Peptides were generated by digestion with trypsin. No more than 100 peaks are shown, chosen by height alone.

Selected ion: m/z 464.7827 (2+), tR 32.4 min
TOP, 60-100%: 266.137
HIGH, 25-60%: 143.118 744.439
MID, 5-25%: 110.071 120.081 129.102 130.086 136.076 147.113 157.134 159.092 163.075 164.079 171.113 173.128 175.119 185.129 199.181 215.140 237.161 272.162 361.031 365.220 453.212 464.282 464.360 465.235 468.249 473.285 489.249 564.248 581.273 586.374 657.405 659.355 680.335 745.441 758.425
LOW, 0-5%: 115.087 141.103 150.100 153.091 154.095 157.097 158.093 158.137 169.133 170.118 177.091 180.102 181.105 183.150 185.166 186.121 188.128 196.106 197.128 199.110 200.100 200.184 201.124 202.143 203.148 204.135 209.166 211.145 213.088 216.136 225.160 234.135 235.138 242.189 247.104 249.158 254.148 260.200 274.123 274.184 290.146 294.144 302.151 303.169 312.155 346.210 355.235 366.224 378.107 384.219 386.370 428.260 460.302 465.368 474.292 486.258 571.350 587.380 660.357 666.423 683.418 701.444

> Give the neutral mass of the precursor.
Result 927.551 Da; calc: (m/z − 1.00728) × 2.

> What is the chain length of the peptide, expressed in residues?
A total of 9 residues.

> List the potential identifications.
1. ALSALLNAR [very strong]

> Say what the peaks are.
* 157.134 = a2
* 158.093 = y1-NH3
* 158.137 = a2 isotope
* 175.119 = y1
* 185.129 = b2
* 254.148 = b3-H2O
* 272.162 = b3
* 473.285 = y4
* 474.292 = y4 isotope
* 586.374 = y5
* 587.380 = y5 isotope
* 657.405 = y6
* 683.418 = b7
* 744.439 = y7
* 745.441 = y7 isotope
Another precursor seems to contribute: EIKDILVQYDR (3+, m/z 464.59): y2 290.146, y3 453.212, b4 486.258, y4 581.273, y5 680.335